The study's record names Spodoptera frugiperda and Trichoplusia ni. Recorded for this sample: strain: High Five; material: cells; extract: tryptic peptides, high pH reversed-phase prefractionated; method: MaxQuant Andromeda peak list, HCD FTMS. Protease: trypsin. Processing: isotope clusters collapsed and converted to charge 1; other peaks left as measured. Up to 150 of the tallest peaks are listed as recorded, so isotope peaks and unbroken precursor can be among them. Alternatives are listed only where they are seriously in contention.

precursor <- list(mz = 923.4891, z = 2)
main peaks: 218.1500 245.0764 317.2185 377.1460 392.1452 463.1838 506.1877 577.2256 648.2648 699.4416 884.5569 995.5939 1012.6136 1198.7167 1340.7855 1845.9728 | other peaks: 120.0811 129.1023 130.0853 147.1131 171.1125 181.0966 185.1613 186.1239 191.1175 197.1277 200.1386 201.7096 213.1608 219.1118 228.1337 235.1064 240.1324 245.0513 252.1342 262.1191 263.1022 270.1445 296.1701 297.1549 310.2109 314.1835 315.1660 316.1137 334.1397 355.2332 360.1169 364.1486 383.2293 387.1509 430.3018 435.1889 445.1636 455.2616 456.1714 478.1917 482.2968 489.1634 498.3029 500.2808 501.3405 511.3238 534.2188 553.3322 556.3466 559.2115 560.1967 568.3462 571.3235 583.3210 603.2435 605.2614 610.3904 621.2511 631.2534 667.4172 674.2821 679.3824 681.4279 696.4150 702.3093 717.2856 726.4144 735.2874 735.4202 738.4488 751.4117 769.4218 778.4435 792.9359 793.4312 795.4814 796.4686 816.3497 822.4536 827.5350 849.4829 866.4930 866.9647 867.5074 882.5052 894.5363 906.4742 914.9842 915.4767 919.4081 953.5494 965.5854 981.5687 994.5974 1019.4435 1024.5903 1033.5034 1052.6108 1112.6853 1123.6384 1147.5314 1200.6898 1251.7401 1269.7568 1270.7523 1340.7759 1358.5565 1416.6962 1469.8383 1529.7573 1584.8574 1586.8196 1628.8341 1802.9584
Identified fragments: 120.0811 -> F immonium; 129.1023 -> y(1)-H2O; 130.0853 -> y(1)-NH3; 147.1131 -> y(1); 171.1125 -> int(VA); 186.1239 -> int(GK); 200.1386 -> y(2)-H2O; 213.1608 -> int(IV); 218.1500 -> y(2); 228.1337 -> int(VQ); 235.1064 -> int(FD-CO); 245.0764 -> int(DE); 252.1342 -> int(PTA-H2O); 262.1191 -> b(2); 263.1022 -> int(FD); 270.1445 -> int(PTA); 297.1549 -> int(SVQ-H2O); 314.1835 -> int(QGK); 315.1660 -> int(SVQ); 316.1137 -> int(DEA); 317.2185 -> y(3); 355.2332 -> int(AIVA); 377.1460 -> b(3); 383.2293 -> int(PTAI); 387.1509 -> int(DEAA); 392.1452 -> int(FDE); 430.3018 -> y(4); 463.1838 -> int(FDEA); 478.1917 -> a(4); 482.2968 -> int(PTAIV); 498.3029 -> y(10)-NH3++; 501.3405 -> y(5); 506.1877 -> b(4); 553.3322 -> int(PTAIVA); 556.3466 -> y(11)++; 559.2115 -> b(5)-H2O; 577.2256 -> b(5); 648.2648 -> b(6); 681.4279 -> y(7)-H2O; 699.4416 -> y(7); 717.2856 -> b(7)-H2O; 726.4144 -> y(15)-H2O++; 735.2874 -> b(7); 735.4202 -> y(15)++; 792.9359 -> y(16)++; 793.4312 -> y(16)++ iso1; 816.3497 -> b(8)-H2O; 827.5350 -> y(8); 884.5569 -> y(9); 914.9842 -> prec-NH3++; 994.5974 -> y(10)-H2O; 995.5939 -> y(10)-NH3; 1012.6136 -> y(10); 1019.4435 -> b(10); 1147.5314 -> b(11); 1198.7167 -> y(12); 1251.7401 -> y(13)-H2O; 1269.7568 -> y(13); 1340.7855 -> y(14); 1469.8383 -> y(15); 1529.7573 -> b(15); 1584.8574 -> y(16); 1628.8341 -> b(16); 1845.9728 -> prec
Proposed sequence: [Carbamyl]-AFDEAASVQGKPTAIVAK
Assignment confidence: 85%
Modified residues: carbamylation on the N-terminus
Molecular formula: C81H132N22O27
Bonds covered: 15 of 17
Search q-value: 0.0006
Protein match: transketolase (LOC113499721, A0A7E5W6G7)
Species: Trichoplusia ni
Precursor neutral mass: 1844.964 Da
Residues whose order the peaks leave open: A1-F2, P12-T13